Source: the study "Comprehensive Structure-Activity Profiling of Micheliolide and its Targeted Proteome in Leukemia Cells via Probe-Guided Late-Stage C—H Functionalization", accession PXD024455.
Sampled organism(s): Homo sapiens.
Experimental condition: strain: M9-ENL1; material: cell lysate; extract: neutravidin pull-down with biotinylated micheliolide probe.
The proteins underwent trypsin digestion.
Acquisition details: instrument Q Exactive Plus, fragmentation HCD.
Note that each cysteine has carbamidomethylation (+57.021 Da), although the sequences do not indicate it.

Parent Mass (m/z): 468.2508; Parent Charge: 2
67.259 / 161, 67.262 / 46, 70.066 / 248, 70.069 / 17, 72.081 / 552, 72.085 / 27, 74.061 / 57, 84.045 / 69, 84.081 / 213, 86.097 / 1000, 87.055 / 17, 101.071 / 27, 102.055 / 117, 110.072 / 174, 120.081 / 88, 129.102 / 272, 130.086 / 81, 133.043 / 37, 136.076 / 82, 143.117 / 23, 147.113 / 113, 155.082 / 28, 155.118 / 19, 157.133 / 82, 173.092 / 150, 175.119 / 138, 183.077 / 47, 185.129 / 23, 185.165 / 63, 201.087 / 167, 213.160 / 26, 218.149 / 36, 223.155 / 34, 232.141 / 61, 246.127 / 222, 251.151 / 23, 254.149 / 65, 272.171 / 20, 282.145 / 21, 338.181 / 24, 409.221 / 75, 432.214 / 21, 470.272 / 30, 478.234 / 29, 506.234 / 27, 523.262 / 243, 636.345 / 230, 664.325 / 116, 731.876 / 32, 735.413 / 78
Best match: EAVLNAYR, probability 0.99
Mods: none; Monoisotopic mass: 934.4872 Da; Error: -0.2 ppm; Share of listed intensity explained: 56%; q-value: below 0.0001; Source protein: Condensin complex subunit 1 (NCAPD2, Q15021); Protein positions: 691-698; Precursor neutral mass: 934.487 Da
Peak identities:
175.119,y1 +R
338.181,y2 +Y
409.221,y3 +A
523.262,y4 +N
636.345,y5 +L
735.413,y6 +V
201.087,b2 +EA
506.234,y4-NH3
183.077,b2-H2O
282.145,b3-H2O
102.055,a1
173.092,a2
185.165,internal VL-CO
213.160,internal VL
72.081,immonium V
84.045,immonium E-H2O
86.097,immonium L/I
87.055,immonium N
136.076,immonium Y